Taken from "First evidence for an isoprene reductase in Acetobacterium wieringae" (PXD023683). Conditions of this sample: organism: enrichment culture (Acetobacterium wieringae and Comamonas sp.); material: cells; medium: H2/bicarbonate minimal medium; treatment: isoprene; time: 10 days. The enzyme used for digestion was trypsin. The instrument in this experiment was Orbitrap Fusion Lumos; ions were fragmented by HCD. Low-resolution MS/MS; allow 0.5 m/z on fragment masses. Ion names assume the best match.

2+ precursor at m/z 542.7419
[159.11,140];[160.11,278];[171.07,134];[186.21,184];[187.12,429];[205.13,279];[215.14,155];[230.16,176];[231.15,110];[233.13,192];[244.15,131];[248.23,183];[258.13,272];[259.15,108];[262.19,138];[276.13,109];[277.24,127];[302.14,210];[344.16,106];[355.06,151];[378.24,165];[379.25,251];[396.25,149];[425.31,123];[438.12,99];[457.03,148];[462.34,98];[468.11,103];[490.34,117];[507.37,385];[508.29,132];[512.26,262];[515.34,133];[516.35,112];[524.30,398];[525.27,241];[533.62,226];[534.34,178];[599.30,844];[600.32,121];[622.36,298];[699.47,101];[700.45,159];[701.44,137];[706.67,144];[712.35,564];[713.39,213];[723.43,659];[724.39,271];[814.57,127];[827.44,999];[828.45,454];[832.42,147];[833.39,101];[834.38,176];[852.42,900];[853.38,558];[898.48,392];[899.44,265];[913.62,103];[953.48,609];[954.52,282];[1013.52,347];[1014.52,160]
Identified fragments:
205.13: a2
215.14: b2-H2O or y2-NH3
233.13: b2
344.16: b3-H2O
379.25: y3
507.37: y4
508.29: y4 M+1
622.36: y5
723.43: y6
724.39: y6 M+1
834.38: y7-H2O
852.42: y7
953.48: y8
954.52: y8 M+1
Best hit: MTETDQFGR
Confidence: almost certain, 99%
Competing matches: n/a
PTMs: none; Theoretical neutral mass: 1083.4655 Da; Precursor error: +3.4 ppm; Share of listed intensity explained: 29%; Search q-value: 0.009; Measured neutral mass: 1083.469 Da